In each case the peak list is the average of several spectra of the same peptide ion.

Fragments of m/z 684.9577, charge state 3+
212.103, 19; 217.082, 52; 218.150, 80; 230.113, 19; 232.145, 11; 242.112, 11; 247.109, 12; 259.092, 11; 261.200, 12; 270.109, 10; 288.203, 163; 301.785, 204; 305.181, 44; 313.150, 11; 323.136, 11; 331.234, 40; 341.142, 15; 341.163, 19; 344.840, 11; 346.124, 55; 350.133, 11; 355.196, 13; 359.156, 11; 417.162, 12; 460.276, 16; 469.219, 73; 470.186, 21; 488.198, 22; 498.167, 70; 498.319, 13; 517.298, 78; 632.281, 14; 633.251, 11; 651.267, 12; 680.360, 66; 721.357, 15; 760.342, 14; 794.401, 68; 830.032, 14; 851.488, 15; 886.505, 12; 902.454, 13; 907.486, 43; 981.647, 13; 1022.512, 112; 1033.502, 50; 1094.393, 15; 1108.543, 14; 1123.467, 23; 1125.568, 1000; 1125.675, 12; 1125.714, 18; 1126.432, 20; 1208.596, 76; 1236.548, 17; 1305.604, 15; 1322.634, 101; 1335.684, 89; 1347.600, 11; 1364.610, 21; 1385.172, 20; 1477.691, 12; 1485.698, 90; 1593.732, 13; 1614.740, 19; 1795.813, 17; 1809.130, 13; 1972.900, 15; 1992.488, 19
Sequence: AASEEY[+79.9663]NWDLNYGEIAK
Probability: 0.80
Lower-ranked matches: AAS[+79.9663]EEYNWDLNYGEIAK (prob. 0.15)
Too few site-determining ions to place the modification firmly.
Protein: 6-phosphogluconate dehydrogenase, decarboxylating (gnd, P00350)
Location: 342-358
Taxon: Escherichia coli
Ion assignments (top candidate):
ion	m/z
b3-H2O	212.103
y2	218.150
b3	230.113
y3	331.234
b4-H2O	341.142
int. SEE	346.124
int. YGE	350.133
b4	359.156
int. ASEE	417.162
y4	460.276
b5-H2O	470.186
b5	488.198
y5	517.298
y6	680.360
y7	794.401
y8	907.486
y9	1022.512
y10	1208.596
y11-NH3	1305.604
y11	1322.634

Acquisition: The sample originates from Escherichia coli. Note that fragmentation was by HCD.